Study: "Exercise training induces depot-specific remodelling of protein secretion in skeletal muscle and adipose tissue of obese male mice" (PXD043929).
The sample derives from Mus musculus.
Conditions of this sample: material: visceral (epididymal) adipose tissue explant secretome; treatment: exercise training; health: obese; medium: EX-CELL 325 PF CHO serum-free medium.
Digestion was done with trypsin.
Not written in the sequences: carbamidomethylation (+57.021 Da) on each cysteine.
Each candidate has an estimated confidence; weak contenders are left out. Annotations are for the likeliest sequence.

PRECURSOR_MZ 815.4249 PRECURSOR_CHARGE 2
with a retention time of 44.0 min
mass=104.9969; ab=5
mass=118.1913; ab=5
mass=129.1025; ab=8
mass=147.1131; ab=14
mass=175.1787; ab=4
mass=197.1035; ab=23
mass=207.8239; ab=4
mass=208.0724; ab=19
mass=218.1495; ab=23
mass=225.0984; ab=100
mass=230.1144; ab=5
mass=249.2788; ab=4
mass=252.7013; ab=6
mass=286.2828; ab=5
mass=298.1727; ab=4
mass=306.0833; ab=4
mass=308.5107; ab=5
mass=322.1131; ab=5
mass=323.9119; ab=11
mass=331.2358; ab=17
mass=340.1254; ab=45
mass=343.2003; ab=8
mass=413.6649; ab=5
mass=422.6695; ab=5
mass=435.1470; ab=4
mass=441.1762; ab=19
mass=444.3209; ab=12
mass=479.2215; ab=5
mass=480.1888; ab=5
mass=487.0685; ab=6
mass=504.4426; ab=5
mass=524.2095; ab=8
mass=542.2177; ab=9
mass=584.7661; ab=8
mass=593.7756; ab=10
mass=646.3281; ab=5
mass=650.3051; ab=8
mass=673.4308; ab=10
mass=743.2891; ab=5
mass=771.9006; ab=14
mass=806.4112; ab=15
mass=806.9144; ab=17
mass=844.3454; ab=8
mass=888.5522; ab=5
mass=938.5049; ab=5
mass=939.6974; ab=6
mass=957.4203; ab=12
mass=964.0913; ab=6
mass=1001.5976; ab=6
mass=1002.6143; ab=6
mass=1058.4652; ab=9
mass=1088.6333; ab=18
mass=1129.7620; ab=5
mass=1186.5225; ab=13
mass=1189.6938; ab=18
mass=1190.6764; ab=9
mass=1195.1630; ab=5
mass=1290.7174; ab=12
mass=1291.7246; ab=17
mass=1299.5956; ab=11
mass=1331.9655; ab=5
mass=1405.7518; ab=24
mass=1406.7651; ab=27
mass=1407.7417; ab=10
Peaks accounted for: 147.1131 = y1 +K | 218.1495 = y2 +A | 331.2358 = y3 +L | 444.3209 = y4 +L | 673.4308 = y6 +TQ | 1001.5976 = y9 +NTL | 1088.6333 = y10 +S | 1189.6938 = y11 +T | 1290.7174 = y12 +T | 1405.7518 = y13 +D | 771.9006 = y14^2 +H | 225.0984 = b2 +SH | 340.1254 = b3 +D | 441.1762 = b4 +T | 542.2177 = b5 +T | 743.2891 = b7 +SN | 844.3454 = b8 +T | 422.6695 = b8^2 | 957.4203 = b9 +L | 479.2215 = b9^2 | 1058.4652 = b10 +T | 1186.5225 = b11 +Q | 593.7756 = b11^2 | 1299.5956 = b12 +L | 650.3051 = b12^2 | 129.1025 = y1-H2O | 322.1131 = b3-H2O | 524.2095 = b5-H2O | 413.6649 = b8-H2O^2 | 584.7661 = b11-H2O^2 | 197.1035 = a2 | 806.4112 = prec-H2O^2 | 806.9144 = prec-NH3^2 | 230.1144 = int(TQ) | 343.2003 = int(LTQ) | 1291.7246 = y12 isotope | 1406.7651 = y13 isotope
Candidate: SHDTTSNTLTQLLAK, firm, 99%
Modified residues: none
Calculated mass: 1628.8370 Da
Precursor mass error: -1.1 ppm
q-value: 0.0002
Species: Mus musculus